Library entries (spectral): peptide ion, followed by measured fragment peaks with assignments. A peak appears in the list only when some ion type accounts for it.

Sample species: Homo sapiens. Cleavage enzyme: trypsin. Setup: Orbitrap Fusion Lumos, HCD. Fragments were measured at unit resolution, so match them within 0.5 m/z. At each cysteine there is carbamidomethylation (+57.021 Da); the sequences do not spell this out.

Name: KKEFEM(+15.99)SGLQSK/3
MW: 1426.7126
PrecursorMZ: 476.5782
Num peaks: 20
129.14 80 b2++ or y1-H2O+
147.11 30 y1+
216.10 15 y2-H2O+
234.11 48 y2+
240.13 36 b2-NH3+
345.16 35 y3-NH3+
362.17 26 y3+
368.19 16 b3-H2O+
369.21 18 b3-NH3+
383.91 15 y7++
386.10 25 b3+
405.27 15 b6++
521.94 18 y9++
532.23 69 y5+
619.27 100 y6+
620.29 41 y6+ isotope
645.30 13 b5-NH3+
650.36 20 y11++
662.28 12 b5+
766.31 19 y7+
Confidence: very strong, 99%

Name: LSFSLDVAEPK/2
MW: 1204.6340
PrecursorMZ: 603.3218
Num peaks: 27
120.09 95 F immonium
147.09 12 y1+
173.10 47 a2+
183.14 13 b2-H2O+
201.09 58 b2+
244.11 83 y2+
330.15 27 b3-H2O+
355.16 23 y3-H2O+
373.22 14 y3+
417.24 15 b4-H2O+
444.16 26 y4+
503.31 13 y9++
543.23 30 y5+
544.28 14 y5+ isotope
658.32 59 y6+
659.31 31 y6+ isotope
663.25 14 b6+
771.30 44 y7+
772.32 23 y7+ isotope
858.37 100 y8+
859.38 46 y8+ isotope
987.48 8 y9-H2O+
1005.48 79 y9+
1006.42 45 y9+ isotope
1074.47 10 y10-H2O+
1092.47 66 y10+
1093.44 36 y10+ isotope
Confidence: very strong, 99%

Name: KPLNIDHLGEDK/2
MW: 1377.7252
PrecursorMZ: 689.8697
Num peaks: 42
129.07 45 y1-H2O+
147.09 16 y1+
209.13 11 b2-NH3+
226.16 26 b2+
244.08 8 y2-H2O+
262.11 45 y2+
321.23 27 b3-H2O+
339.16 19 b3+
436.16 11 b4-NH3+
448.12 46 y4+
449.11 6 y4+ isotope
494.67 7 b9++
520.72 30 y9++
561.21 26 y5+
562.06 7 y5+ isotope
566.28 12 b5+
577.41 15 y10++
616.92 46 b11++ or y11-H2O++
625.97 100 y11++
680.78 50 p-H2O++
698.25 56 y6+
699.27 15 y6+ isotope
800.38 7 b7-H2O+
813.32 33 y7+
814.31 10 y7+ isotope
818.28 19 b7+
819.34 10 b7+ isotope
926.42 23 y8+
927.42 9 y8+ isotope
931.44 21 b8+
932.59 6 b8+ isotope
1023.39 9 y9-NH3+
1040.45 82 y9+
1041.45 39 y9+ isotope
1117.53 16 b10+
1118.52 10 b10+ isotope
1135.44 6 y10-H2O+
1153.49 46 y10+
1154.50 33 y10+ isotope
1232.61 25 b11+
1250.52 87 y11+
1251.54 44 y11+ isotope
Confidence: very strong, 99%

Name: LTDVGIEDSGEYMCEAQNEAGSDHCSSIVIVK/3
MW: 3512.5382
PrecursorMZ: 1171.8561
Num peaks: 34
187.17 45 a2+
197.17 18 b2-H2O+
215.18 37 b2+
246.21 41 y2+
312.20 65 b3-H2O+
330.18 100 b3+
359.29 42 y3+
401.29 44 a4+
429.24 17 b4+
458.32 54 y4+
459.30 19 y4+ isotope
468.24 20 b5-H2O+
486.24 59 b5+
487.27 18 b5+ isotope
571.37 26 y5+ or a6+
581.33 15 b6-H2O+
599.31 20 b6+
808.57 16 y15++
905.47 22 y8+
1042.56 27 y9+
1043.60 29 y19-H2O++
1052.73 39 y19++
1199.77 54 y21++
1244.54 13 y11+
1284.63 12 y12-NH3+
1292.80 34 y23++
1301.59 41 y12+
1302.60 36 y12+ isotope
1336.31 42 y24++
1372.57 33 y13+
1373.60 32 y13+ isotope
1393.76 34 y25++
1501.68 13 y14+
1502.66 15 y14+ isotope
Confidence: very strong, 99%